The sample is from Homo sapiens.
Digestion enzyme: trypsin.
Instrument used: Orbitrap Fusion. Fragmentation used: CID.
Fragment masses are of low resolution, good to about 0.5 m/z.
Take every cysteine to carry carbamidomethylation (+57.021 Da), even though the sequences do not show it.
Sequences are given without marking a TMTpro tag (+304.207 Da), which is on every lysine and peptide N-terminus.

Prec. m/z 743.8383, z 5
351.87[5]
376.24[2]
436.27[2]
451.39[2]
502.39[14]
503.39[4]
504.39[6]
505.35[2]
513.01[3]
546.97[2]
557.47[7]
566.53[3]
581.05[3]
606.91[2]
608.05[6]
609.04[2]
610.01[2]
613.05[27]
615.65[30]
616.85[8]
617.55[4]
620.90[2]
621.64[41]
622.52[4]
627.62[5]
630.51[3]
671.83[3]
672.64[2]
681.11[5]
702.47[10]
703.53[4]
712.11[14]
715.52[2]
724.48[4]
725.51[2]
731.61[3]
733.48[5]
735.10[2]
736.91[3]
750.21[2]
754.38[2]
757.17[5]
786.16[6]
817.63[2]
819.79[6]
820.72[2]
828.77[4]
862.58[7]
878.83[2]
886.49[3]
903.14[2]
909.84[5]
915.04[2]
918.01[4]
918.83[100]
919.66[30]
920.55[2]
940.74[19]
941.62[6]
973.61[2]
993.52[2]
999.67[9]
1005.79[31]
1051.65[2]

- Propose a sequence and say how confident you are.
  1. AQPTPSSSATQSKPTPVKPNYALK, probability 0.99

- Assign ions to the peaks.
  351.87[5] unknown
376.24[2] unknown
436.27[2] unknown
451.39[2] y1
502.39[14] unknown
503.39[4] unknown
504.39[6] b2
505.35[2] unknown
513.01[3] unknown
546.97[2] unknown
557.47[7] unknown
566.53[3] unknown
581.05[3] unknown
606.91[2] unknown
608.05[6] unknown
609.04[2] unknown
610.01[2] unknown
613.05[27] unknown
615.65[30] unknown
616.85[8] unknown
617.55[4] unknown
620.90[2] unknown
621.64[41] unknown
622.52[4] unknown
627.62[5] unknown
630.51[3] unknown
671.83[3] unknown
672.64[2] unknown
681.11[5] unknown
702.47[10] b4
703.53[4] b4 M+1
712.11[14] unknown
715.52[2] unknown
724.48[4] b12^2+
725.51[2] unknown
731.61[3] unknown
733.48[5] unknown
735.10[2] unknown
736.91[3] unknown
750.21[2] unknown
754.38[2] unknown
757.17[5] unknown
786.16[6] unknown
817.63[2] unknown
819.79[6] unknown
820.72[2] unknown
828.77[4] unknown
862.58[7] unknown
878.83[2] unknown
886.49[3] b6
903.14[2] unknown
909.84[5] unknown
915.04[2] unknown
918.01[4] unknown
918.83[100] y11^2+
919.66[30] unknown
920.55[2] unknown
940.74[19] b13^2+
941.62[6] unknown
973.61[2] unknown
993.52[2] unknown
999.67[9] y20-H2O^3+ or y20-NH3^3+
1005.79[31] unknown
1051.65[2] unknown

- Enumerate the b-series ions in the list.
  b2, b4, b6, b12 and b13.

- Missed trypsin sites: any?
  No missed sites.